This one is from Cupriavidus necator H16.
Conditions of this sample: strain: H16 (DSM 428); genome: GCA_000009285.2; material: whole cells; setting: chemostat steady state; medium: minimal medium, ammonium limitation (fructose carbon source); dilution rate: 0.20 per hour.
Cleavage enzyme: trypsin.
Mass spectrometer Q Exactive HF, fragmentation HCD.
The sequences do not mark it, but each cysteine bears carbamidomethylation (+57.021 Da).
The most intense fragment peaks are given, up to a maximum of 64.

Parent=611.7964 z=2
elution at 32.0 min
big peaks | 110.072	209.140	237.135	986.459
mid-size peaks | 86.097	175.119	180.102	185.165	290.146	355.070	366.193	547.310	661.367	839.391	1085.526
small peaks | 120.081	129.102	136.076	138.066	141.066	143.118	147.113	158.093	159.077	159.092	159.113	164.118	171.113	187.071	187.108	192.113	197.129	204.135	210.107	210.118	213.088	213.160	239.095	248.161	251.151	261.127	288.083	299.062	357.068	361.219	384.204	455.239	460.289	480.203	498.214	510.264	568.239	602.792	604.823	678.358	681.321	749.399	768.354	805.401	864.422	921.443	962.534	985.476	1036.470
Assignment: HVFASLYN[Deamidated]DR (high)
PTMs: deamidation on N8; Elemental formula: C55H79N15O17; Calculated mass: 1221.5778 Da; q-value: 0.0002; Protein: Phosphoenolpyruvate synthase (ppsA, Q0KA33); Organism: Cupriavidus necator; Observed mass: 1221.578 Da
Annotated peaks:
86.097 imm L/I
110.072 imm H
120.081 imm F
136.076 imm Y
141.066 int. AS-H2O
158.093 y1-NH3
159.077 int. AS
175.119 y1
209.140 a2
237.135 b2
290.146 y2
366.193 b3-H2O
384.204 b3
455.239 b4
568.239 y4
602.792 precursor-H2O 2+
681.321 y5
768.354 y6
839.391 y7
986.459 y8
1085.526 y9